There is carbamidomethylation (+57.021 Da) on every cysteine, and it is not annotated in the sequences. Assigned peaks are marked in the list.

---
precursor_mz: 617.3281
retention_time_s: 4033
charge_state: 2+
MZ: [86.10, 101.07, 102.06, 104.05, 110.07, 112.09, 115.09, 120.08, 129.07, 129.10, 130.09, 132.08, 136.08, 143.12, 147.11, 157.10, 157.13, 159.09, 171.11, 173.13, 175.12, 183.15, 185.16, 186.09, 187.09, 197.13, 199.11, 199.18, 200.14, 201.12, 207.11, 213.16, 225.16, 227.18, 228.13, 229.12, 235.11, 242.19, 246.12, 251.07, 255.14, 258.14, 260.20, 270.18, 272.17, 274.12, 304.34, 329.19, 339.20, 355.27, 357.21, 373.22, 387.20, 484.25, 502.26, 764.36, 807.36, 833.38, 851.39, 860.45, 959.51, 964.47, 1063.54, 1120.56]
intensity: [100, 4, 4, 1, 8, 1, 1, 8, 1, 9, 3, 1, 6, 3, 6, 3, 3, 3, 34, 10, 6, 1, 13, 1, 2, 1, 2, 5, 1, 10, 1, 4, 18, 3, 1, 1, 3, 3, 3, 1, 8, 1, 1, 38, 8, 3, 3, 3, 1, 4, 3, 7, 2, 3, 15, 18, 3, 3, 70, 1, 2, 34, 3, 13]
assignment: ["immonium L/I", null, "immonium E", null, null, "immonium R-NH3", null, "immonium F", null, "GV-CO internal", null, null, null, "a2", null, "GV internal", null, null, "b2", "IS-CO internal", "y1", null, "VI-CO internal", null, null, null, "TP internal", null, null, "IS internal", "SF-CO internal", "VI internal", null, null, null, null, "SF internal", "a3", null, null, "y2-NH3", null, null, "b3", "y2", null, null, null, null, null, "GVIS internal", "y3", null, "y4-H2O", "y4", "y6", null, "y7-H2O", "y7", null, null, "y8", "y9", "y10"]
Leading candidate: IGVISFDETPR
Estimated probability: 0.99
Chemical formula: C55H88N14O18
Theoretical neutral mass: 1232.6401 Da
Share of listed intensity explained: 81%
Bonds covered: 9 of 10
Order not fixed by the main ion series: F6-D7

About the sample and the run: The digest was prepared with trypsin. Analysis was carried out on Q Exactive.